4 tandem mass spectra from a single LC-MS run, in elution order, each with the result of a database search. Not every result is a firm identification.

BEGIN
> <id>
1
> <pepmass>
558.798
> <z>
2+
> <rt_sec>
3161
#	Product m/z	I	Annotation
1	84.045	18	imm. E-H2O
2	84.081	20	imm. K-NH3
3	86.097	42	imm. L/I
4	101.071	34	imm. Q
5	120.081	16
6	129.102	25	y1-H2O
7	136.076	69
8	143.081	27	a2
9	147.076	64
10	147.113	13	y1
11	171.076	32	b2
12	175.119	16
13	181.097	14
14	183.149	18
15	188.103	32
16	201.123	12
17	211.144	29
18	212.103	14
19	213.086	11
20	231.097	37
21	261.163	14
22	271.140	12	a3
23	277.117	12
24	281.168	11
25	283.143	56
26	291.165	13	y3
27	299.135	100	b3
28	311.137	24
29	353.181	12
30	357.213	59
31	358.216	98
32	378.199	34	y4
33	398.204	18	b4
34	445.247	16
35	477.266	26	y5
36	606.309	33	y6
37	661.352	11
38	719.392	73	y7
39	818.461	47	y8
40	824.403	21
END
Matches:
* [Delta:H(2)C(2)]-SGQVLEVSGSK, 85%
Share of listed intensity explained: 46%; Bonds covered: 8 of 10; Source protein: V-type proton ATPase subunit B, brain isoform (Atp6v1b2, P62814); Protein's organism: Mus musculus; Observed mass: 1115.581 Da; Stretches of unproven order: S1-G2, G9-S10

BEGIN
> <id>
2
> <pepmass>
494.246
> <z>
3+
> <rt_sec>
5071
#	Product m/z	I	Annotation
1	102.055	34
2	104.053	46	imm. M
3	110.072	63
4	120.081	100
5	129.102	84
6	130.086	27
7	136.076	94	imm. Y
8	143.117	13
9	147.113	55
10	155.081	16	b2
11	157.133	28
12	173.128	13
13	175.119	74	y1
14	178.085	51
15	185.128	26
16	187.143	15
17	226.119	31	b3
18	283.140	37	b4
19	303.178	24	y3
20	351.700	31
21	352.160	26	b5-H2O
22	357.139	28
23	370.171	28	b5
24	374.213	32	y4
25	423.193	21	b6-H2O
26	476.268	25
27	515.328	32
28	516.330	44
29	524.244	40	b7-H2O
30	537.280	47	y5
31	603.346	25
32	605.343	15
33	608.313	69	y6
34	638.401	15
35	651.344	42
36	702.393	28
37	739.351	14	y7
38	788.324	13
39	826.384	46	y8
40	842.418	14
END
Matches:
* [Delta:H(2)C(2)]-AGAGSATLSMAYAGAR, 90%
Share of listed intensity explained: 44%; Bonds covered: 11 of 15; Source protein: Malate dehydrogenase, mitochondrial (Mdh2, P08249); Protein's organism: Mus musculus; Observed mass: 1479.716 Da; Stretches of unproven order: A1-G2, A6-L8, G14-A15

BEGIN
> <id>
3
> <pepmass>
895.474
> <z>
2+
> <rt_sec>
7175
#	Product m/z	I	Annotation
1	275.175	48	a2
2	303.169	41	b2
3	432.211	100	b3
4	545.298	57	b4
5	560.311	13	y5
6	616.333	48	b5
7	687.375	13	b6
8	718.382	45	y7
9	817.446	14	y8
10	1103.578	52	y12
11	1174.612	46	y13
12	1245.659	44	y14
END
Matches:
* [Delta:H(2)C(2)]-IYELAAGGTAVGTGLNTR, 40%
Observed mass: 1788.933 Da

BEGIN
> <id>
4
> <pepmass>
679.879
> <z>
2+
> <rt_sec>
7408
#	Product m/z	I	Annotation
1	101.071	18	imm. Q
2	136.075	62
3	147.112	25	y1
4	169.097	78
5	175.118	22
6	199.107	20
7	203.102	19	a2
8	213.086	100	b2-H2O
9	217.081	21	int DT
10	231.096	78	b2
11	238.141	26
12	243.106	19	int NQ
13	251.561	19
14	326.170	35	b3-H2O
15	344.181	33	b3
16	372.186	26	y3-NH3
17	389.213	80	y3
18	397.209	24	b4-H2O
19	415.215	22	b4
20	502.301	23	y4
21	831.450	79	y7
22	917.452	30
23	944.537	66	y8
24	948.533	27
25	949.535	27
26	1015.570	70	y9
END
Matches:
* [Acetyl]-TSIAIDTIINQK, 85%
Share of listed intensity explained: 71%; Bonds covered: 7 of 11; Source protein: ATP synthase F(1) complex subunit alpha, mitochondrial (Atp5f1a, Q03265); Protein's organism: Mus musculus; Observed mass: 1357.743 Da; Stretches of unproven order: T1-S2, D6-I8, N10-Q11

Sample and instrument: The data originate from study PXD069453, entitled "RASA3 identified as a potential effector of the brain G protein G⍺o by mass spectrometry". The sample is from Mus musculus. Experimental condition: material: whole brain lysate immunoprecipitate; treatment: control IgG IP; extract: gel plug in-gel tryptic digest. Digestion: trypsin. Spectrometer: Q Exactive Plus.